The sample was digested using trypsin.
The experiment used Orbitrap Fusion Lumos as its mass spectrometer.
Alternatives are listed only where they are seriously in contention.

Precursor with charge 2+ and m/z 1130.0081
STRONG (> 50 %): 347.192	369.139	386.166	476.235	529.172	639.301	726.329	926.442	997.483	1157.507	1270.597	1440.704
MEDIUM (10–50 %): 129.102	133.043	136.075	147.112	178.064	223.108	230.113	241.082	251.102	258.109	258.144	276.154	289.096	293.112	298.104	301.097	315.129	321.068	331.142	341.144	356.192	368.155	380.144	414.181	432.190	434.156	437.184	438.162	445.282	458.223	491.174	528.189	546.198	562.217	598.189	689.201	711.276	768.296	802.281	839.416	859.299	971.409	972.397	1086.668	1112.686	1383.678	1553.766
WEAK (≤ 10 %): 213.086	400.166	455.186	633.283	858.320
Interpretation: QEGAC[Carbamidomethyl]C[Carbamidomethyl]LGLLC[Carbamidomethyl]ASLSYEAEK, very high
Modified residues: carbamidomethylation on C5, carbamidomethylation on C6 and carbamidomethylation on C11
Formula: C93H151N25O34S3
Intensity explained: 81%
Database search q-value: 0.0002
Peaks accounted for: y(1) = 147.112; y(2) = 276.154; y(3) = 347.192; y(4) = 476.235; y(5) = 639.301; y(6) = 726.329; y(7) = 839.416; y(8) = 926.442; y(9) = 997.483; y(10) = 1157.507; y(11) = 1270.597; y(12) = 1383.678; y(13) = 1440.704; b(2) = 258.109; b(3) = 315.129; b(4) = 386.166; b(5) = 546.198; y(1)-H2O = 129.102; y(2)-H2O = 258.144; y(4)-H2O = 458.223; b(2)-NH3 = 241.082; b(3)-NH3 = 298.104; b(4)-H2O = 368.155; b(4)-NH3 = 369.139; b(5)-H2O = 528.189; b(5)-NH3 = 529.172; b(6)-NH3 = 689.201; b(7)-NH3 = 802.281; b(8)-H2O = 858.320; b(8)-NH3 = 859.299; b(9)-H2O = 971.409; b(9)-NH3 = 972.397; a(2) = 230.113; int SY-CO = 223.108; int SY = 251.102; int GAC[Carbamidomethyl] = 289.096; int YE = 293.112; int C[Carbamidomethyl]C[Carbamidomethyl] = 321.068; int C[Carbamidomethyl]LG = 331.142; int SYE = 380.144; int LC[Carbamidomethyl]AS = 432.190; int C[Carbamidomethyl]C[Carbamidomethyl]LG = 491.174; immonium C(cam) = 133.043; immonium Y = 136.075